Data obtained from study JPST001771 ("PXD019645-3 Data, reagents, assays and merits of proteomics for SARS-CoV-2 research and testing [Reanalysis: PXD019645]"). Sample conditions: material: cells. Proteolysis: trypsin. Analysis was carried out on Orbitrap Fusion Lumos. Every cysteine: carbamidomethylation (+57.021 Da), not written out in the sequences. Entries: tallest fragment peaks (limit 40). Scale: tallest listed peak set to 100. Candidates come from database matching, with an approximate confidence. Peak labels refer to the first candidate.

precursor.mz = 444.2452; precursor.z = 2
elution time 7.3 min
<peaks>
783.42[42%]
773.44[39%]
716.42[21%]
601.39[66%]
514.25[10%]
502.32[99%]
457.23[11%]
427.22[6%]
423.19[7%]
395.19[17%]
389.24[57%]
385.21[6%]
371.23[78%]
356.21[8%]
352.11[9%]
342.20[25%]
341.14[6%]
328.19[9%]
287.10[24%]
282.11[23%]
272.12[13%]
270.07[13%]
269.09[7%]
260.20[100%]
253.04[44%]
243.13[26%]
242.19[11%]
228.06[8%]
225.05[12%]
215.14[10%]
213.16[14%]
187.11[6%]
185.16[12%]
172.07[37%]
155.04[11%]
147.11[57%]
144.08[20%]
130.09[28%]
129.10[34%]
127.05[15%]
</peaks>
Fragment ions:
147.11,y1+
260.20,y2+
389.24,y3+
502.32,y4+
601.39,y5+
716.42,y6+
773.44,y7+
172.07,b2+
287.10,b3+
129.10,y1-H2O+
130.09,y1-NH3+
242.19,y2-H2O+
371.23,y3-H2O+
155.04,b2-NH3+
269.09,b3-H2O+
270.07,b3-NH3+
144.08,a2+
185.16,internal-VI-CO
213.16,internal-VI
215.14,internal-IE-CO
243.13,internal-IE
272.12,internal-GDV
328.19,internal-DVI
342.20,internal-VIE
385.21,internal-GDVI
457.23,internal-DVIE
Hits:
* NGDVIELK, 99%
Molecular formula: C38H66N10O14
Calculated mass: 886.4760 Da
Precursor error: -0.2 ppm
Intensity explained: 80%
Backbone bonds with an ion: 7 of 7
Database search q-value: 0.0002
Precursor neutral mass: 886.476 Da
Stretches of unproven order: none